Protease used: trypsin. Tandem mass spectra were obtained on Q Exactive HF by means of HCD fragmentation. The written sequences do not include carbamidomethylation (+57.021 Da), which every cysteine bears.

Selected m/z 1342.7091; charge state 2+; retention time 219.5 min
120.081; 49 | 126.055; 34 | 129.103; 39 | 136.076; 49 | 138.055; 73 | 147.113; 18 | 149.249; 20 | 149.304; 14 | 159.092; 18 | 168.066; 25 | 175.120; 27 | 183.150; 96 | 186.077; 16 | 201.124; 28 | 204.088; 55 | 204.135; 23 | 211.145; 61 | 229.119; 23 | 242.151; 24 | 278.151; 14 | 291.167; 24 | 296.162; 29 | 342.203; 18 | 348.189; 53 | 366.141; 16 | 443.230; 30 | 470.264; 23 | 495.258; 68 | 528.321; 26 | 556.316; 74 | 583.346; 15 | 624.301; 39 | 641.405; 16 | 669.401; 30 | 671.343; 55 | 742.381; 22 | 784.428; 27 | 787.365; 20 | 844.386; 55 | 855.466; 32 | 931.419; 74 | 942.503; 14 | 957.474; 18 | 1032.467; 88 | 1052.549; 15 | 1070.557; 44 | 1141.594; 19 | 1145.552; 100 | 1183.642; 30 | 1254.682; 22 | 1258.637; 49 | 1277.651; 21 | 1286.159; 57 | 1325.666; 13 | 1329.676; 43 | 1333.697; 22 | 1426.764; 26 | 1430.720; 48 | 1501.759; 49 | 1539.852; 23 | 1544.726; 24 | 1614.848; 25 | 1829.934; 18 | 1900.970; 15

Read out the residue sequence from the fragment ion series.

In neutral form, the 2+ precursor at m/z 1342.7091 has a mass of 2683.404 Da.

Stepping through the y ions from the C-terminus, beginning from water plus a proton (19.018):
y1 147.113: +128.095 = K
y2 204.135: +57.022 = G
y3 291.167: +87.032 = S
y4 348.189: +57.022 = G
y5 495.258: +147.069 = F
y6 624.301: +129.043 = E
y7 787.365: +163.064 = Y
y8 844.386: +57.021 = G
y9 931.419: +87.033 = S
y10 1032.467: +101.048 = T
y11 1145.552: +113.085 = L/I
y12 1258.637: +113.085 = L/I
y13 1329.676: +71.039 = A
y14 1430.720: +101.044 = T
y15 1501.759: +71.039 = A
y16 1614.848: +113.089 = L/I
y18 1829.934: +215.086 = a mass that would fit N + T, or Q + S
y19 1900.970: +71.036 = A
Delta (MH+ - last y): 783.44 = residues left unassigned

b-ion ladder, read starting at the N-terminus, from a single proton (1.007):
b2 211.145: +210.138 = a mass that would fit L/I + P
b? 556.316: +345.171 = residues left unassigned
b? 669.401: +113.085 = L/I
b? 784.428: +115.027 = D
b? 855.466: +71.038 = A
b? 942.503: +87.037 = S
b? 1070.557: +128.054 = Q
b? 1183.642: +113.085 = L/I
b? 1254.682: +71.040 = A
b? 1426.764: +172.082 = a mass that would fit A + T
b? 1539.852: +113.088 = L/I

Combined: [gap 210.138][gap 345.171]LDASQLATALLTSGYEFGSGK. These steps give only the mass of each gap. Any L could be I.

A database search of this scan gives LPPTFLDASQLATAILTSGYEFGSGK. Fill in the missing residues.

The gap of 210.138 is LP, calculated 210.137.
The gap of 345.171 is PTF, calculated 345.169.
Peptide mass: 2683.374 Da (calculated).

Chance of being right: 99%
Labelled peaks: 1145.552 y11, 183.150 a2, 1032.467 y10, 931.419 y9, 556.316 b5, 495.258 y5, 211.145 b2, 1286.159 y25(2+), 671.343 int(PPTFLD), 844.386 y8, 348.189 y4, 136.076 Y immonium, 120.081 F immonium, 1501.759 y15, 1258.637 y12, 1430.720 y14, 1070.557 b10, 1329.676 y13, 129.103 y1-18, 624.301 y6, 855.466 b8, 669.401 b6, 1183.642 b11, 443.230 int(PPTF), 296.162 int(PPT), 201.124 int(LD-28), 784.428 b7, 1426.764 b14, 528.321 a5, 1614.848 y16, 242.151 int(QL), 291.167 y3, 1539.852 b15, 229.119 int(LD), 204.135 y2, 742.381 y15-18(2+), 1254.682 b12, 1333.697 prec-18(2+), 1277.651 y25-17(2+), 787.365 y7, 147.113 y1, 1829.934 y18, 641.405 a6, 1052.549 b10-18, 1900.970 y19, 942.503 b9, 278.151 int(PPT-18)